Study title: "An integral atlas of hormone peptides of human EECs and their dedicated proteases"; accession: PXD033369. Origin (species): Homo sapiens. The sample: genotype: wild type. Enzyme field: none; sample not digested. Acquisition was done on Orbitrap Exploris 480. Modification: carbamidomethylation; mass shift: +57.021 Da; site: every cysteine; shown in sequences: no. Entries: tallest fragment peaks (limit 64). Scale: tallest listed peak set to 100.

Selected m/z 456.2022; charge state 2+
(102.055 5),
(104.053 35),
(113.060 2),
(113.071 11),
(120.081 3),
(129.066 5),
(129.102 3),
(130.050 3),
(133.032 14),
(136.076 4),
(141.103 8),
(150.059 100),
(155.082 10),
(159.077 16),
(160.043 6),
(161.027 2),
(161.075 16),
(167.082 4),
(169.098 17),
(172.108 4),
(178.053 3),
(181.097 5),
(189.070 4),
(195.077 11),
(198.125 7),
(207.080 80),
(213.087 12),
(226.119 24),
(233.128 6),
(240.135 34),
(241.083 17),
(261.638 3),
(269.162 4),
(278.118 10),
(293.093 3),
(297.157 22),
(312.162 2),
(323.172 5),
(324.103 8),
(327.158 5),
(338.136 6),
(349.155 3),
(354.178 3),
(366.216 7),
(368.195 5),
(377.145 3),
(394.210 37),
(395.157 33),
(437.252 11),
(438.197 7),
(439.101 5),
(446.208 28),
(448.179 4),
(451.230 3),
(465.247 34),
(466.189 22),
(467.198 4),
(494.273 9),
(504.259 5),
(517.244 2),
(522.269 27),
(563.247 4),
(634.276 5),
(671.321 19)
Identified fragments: y(1) +M = 150.059, y(2) +G = 207.080, y(3) +A = 278.118, y(4) +A = 349.155, y(5) +P = 446.208, y(6) +A = 517.244, y(8) +PG = 671.321, b(2) +[Gln->pyro-Glu]-QE = 241.083, b(3) +P = 338.136, b(4) +G = 395.157, b(5) +A = 466.189, b(6) +P = 563.247, y(2)-H2O = 189.070, b(4)-H2O = 377.145, b(5)-H2O = 448.179, a(2) = 213.087, a(5) = 438.197, internal-GA = 129.066, internal-AP-CO = 141.103, internal-PG = 155.082, internal-AP = 169.098, internal-PGA = 226.119, internal-APA = 240.135, internal-GAPA = 297.157, internal-PGAP = 323.172, internal-PGAPA = 394.210, internal-PGAPAA = 465.247, Imm-E = 102.055, Imm-M = 104.053
Assignment: [Gln->pyro-Glu]-QEPGAPAAGM (0.99)
Precursor mass error: +4.8 ppm
Backbone bonds with an ion: 8 of 9
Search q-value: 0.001
Protein match: Carboxypeptidase E (CPE, P16870)
Location: 28-37
Neutral mass: 910.390 Da